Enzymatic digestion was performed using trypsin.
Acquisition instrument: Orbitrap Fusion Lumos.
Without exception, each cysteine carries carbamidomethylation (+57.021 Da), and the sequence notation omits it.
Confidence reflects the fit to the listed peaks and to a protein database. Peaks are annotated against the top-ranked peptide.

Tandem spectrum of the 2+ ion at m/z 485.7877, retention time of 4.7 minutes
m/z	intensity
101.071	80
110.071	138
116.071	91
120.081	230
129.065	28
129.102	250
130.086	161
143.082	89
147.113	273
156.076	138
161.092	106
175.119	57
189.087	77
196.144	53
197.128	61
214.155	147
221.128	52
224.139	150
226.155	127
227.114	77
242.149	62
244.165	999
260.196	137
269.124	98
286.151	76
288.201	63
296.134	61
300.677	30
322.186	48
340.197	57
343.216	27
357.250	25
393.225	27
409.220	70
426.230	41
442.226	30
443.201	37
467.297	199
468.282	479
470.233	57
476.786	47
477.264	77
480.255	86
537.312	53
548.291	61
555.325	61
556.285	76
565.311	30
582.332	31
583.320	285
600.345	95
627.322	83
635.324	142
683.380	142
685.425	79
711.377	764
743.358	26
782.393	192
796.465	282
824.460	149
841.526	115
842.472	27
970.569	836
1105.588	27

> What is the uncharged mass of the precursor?
969.561 Da, obtained as 2 × (m/z − 1.00728).

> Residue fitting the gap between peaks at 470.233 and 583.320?
The spacing of 113.087 matches leucine or isoleucine (L/I), whose residue mass is 113.084.

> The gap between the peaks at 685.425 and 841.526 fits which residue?
Between the peaks lies a gap of 156.101, matching arginine (R), for which the residue mass is 156.101.

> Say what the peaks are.
| m/z | ion |
|---|---|
| 970.569 | prec |
| 711.377 | b6 |
| 583.320 | b5 |
| 796.465 | a7 |
| 147.113 | y1 |
| 129.102 | y1-H2O |
| 130.086 | y1-NH3 |
| 824.460 | b7 |
| 683.380 | a6 |
| 260.196 | y2 |
| 841.526 | y7 |
| 269.124 | b2-NH3 |
| 101.071 | imm Q |
| 685.425 | y6 |
| 286.151 | b2 |
| 555.325 | a5 |
| 470.233 | b4 |
| 476.786 | prec-H2O^2 |
| 565.311 | b5-H2O |
| 343.216 | y6^2 |

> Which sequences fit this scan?
ERPSLQIK, 0.99

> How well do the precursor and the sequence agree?
That is an error of +0.1 ppm, since the calculated m/z is 485.7876.

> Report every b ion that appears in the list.
b2, b4, b5, b6 and b7.

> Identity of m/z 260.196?
That peak, m/z 260.196, is y2: the last 2 residues (IK), charge 1+.